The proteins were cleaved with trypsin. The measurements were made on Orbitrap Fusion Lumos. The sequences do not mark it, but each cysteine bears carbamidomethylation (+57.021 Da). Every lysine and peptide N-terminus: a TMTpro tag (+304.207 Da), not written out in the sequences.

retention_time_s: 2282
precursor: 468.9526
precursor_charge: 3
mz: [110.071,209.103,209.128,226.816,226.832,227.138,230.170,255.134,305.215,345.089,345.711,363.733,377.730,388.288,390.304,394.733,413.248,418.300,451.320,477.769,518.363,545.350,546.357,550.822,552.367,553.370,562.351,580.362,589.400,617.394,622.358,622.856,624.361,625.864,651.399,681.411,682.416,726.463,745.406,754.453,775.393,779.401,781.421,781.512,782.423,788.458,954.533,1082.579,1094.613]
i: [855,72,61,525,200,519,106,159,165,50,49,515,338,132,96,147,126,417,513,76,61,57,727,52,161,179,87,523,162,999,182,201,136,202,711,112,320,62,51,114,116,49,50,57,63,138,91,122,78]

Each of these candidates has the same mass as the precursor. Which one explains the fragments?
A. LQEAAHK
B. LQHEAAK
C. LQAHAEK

Best fit: C

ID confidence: 0.99
Peak labels:
mz,ion
110.071,H immonium
209.103,internal AH
305.215,tag ion
377.730,b4++
390.304,a1
394.733,y4++
413.248,b5++
418.300,b1
451.320,y1
477.769,b6++
518.363,a2
546.357,b2
562.351,y2-H2O
580.362,y2
589.400,a3
617.394,b3
651.399,y3
726.463,a4
754.453,b4
788.458,y4
954.533,b6